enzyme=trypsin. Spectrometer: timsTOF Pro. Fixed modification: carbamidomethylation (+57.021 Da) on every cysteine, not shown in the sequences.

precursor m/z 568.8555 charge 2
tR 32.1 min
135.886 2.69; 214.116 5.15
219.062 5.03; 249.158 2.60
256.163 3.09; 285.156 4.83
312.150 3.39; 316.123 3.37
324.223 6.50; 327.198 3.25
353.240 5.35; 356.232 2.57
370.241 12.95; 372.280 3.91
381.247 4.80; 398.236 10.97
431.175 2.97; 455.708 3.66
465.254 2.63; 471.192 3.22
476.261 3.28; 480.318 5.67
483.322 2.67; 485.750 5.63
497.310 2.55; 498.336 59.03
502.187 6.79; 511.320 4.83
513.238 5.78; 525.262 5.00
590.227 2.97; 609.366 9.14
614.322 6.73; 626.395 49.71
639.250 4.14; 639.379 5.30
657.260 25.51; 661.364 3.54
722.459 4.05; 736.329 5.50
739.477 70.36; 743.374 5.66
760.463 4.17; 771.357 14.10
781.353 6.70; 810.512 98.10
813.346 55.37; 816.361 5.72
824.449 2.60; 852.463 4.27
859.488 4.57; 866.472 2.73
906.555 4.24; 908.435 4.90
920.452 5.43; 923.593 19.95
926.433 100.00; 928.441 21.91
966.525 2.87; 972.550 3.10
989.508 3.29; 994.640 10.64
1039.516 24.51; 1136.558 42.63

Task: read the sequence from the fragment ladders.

Precursor record: m/z 568.8555 | charge 2+ | neutral mass 1135.696 Da.

y ladder as read from the C-terminus, with water plus a proton (19.018) as the base:
y? 498.336: +479.318 = residues left unassigned
y? 626.395: +128.059 = Q
y? 739.477: +113.082 = L/I
y? 810.512: +71.035 = A
y? 923.593: +113.081 = L/I
y? 994.640: +71.047 = A
Interval from the last y ion to the full peptide (MH+): 142.06 = tentatively A + A

b-ion series, N-terminus onward, starting at 1.007 (a proton):
b? 214.116: +213.109 = possibly G + R, or N + V
b? 327.198: +113.082 = L/I
b? 398.236: +71.038 = A
b? 511.320: +113.084 = L/I
b? 639.379: +128.059 = Q
From the final b ion to the whole peptide (MH+ minus water): 479.31 = residues left unassigned

From these steps alone: <142.06>ALALQ<479.318>. I and L are not distinguished.

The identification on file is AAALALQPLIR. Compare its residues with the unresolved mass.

The gap of 142.06 is AA, calculated 142.074.
The gap of 479.318 is PLIR, calculated 479.322.
The peptide's calculated mass is 1135.708 Da.

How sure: confident, 99%
Marked peaks: 214.12 b(3); 256.16 int. AAL; 324.22 int. PLI; 327.20 b(4); 370.24 y(6) 2+; 398.24 b(5); 483.32 a(6); 498.34 y(4); 511.32 b(6); 609.37 y(5)-NH3; 626.40 y(5); 639.38 b(7); 722.46 y(6)-NH3; 739.48 y(6); 810.51 y(7); 906.56 y(8)-NH3; 923.59 y(8); 994.64 y(9)